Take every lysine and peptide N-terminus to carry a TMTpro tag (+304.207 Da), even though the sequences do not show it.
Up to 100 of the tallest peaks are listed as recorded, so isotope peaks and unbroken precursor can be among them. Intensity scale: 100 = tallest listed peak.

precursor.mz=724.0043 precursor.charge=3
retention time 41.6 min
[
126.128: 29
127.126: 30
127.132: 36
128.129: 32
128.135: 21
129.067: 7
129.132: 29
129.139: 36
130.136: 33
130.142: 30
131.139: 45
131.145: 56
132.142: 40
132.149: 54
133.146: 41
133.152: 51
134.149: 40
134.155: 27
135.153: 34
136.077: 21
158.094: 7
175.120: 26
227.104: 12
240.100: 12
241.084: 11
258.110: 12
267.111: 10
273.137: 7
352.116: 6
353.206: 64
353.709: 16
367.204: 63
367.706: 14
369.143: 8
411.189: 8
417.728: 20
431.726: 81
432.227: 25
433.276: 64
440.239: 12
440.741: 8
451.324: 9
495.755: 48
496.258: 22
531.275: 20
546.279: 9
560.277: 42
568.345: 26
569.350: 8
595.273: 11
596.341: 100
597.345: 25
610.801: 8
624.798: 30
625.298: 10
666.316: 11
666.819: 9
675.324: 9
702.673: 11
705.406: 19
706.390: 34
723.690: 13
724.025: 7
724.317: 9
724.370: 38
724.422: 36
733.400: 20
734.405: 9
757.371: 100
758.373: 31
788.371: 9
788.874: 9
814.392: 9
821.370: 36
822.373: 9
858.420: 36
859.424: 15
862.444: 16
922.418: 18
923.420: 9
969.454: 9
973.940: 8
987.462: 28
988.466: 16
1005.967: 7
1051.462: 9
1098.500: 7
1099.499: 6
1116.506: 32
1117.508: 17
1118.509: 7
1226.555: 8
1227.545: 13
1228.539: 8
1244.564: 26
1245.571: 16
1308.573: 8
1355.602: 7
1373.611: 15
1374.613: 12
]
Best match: QYHEQEETPEMM[Oxidation]AAR (low, 50%) or QYHEQEETPEM[Oxidation]MAAR (low, 50%)
The site of the modification is ambiguous.
Protein: Epidermal growth factor receptor kinase substrate 8 (Eps8, Q08509)
Protein's organism: Mus musculus
Neutral mass: 2168.991 Da
Explained peaks for the first candidate: reporter 126.128 | reporter 127.126 | reporter 127.132 | reporter 128.129 | reporter 128.135 | reporter 129.132 | reporter 129.139 | reporter 130.136 | reporter 130.142 | reporter 131.139 | reporter 131.145 | reporter 132.142 | reporter 132.149 | reporter 133.146 | reporter 133.152 | reporter 134.149 | reporter 134.155 | reporter 135.153 | immonium Y 136.077 | y1-NH3 158.094 | y1 175.120 | internal-PE 227.104 | internal-EQ-H2O 240.100 | internal-EQ 258.110 | internal-HE 267.111 | b3^2 367.204 | b3^2 13C 367.706 | y7^2 411.189 | b4^2 431.726 | b4^2 13C 432.227 | b1 433.276 | b5^2 495.755 | b5^2 13C 496.258 | y5-CH4SO 531.275 | b6^2 560.277 | a2 568.345 | a2 13C 569.350 | y5 595.273 | b2 596.341 | b2 13C 597.345 | b7^2 624.798 | b7^2 13C 625.298 | b8-H2O^2 666.316 | b8-H2O^2 13C 666.819 | b8^2 675.324 | prec-CH4SO^3 702.673 | a3 705.406 | b3 733.400 | b3 13C 734.405 | y7-CH4SO 757.371 | y7-CH4SO 13C 758.373 | b10^2 788.371 | b10^2 13C 788.874 | y7 821.370 | y7 13C 822.373 | y8-CH4SO 858.420 | y8-CH4SO 13C 859.424 | b4 862.444 | y8 922.418 | y8 13C 923.420 | y9-CH4SO 987.462 | y9-CH4SO 13C 988.466 | y9 1051.462 | y10-CH4SO 1116.506 | y10-CH4SO 13C 1117.508 | y10-CH4SO 13C2 1118.509 | y11-CH4SO 1244.564 | y11-CH4SO 13C 1245.571 | y11 1308.573 | y12-CH4SO 1373.611 | y12-CH4SO 13C 1374.613

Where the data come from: The sample derives from Mus musculus. Experimental condition: run type: fraction series; material: hippocampus; fraction: 15. The digestion used trypsin. Spectra from Orbitrap Exploris 480, fragmentation method HCD.